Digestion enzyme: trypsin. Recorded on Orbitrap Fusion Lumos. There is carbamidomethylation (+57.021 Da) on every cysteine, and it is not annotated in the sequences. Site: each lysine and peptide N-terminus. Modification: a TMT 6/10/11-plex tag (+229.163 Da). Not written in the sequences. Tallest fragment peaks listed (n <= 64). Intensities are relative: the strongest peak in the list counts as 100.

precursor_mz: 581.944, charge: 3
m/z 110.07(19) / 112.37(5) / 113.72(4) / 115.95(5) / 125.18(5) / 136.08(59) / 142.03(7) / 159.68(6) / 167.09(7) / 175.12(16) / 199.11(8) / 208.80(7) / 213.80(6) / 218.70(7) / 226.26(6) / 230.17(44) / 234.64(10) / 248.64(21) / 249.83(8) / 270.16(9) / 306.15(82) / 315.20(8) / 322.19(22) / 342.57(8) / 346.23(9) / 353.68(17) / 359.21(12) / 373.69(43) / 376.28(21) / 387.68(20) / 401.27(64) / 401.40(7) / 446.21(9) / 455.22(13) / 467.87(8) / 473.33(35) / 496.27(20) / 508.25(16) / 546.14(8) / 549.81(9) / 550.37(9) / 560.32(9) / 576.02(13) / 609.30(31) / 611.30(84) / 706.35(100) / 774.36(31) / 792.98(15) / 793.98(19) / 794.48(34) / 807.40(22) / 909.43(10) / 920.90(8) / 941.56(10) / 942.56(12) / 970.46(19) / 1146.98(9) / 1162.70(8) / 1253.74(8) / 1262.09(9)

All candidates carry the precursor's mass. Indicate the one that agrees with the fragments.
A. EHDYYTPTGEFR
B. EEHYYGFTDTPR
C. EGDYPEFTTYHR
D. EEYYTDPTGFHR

Choose A, EHDYYTPTGEFR. Compare the matched b and y ions: 15 for A, 2 for B, 2 for C and 2 for D.

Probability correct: 99%
Peak identities: 706.35 = y(6) | 611.30 = b(3) | 306.15 = b(3)(2+) | 136.08 = imm Y | 230.17 = whole tag | 774.36 = b(4) | 609.30 = y(5) | 322.19 = y(2) | 807.40 = y(7) | 248.64 = b(2)(2+) | 387.68 = b(4)(2+) | 496.27 = b(2) | 110.07 = imm H | 970.46 = y(8) | 353.68 = y(6)(2+) | 508.25 = y(4) | 175.12 = y(1) | 359.21 = b(1) | 199.11 = internal TP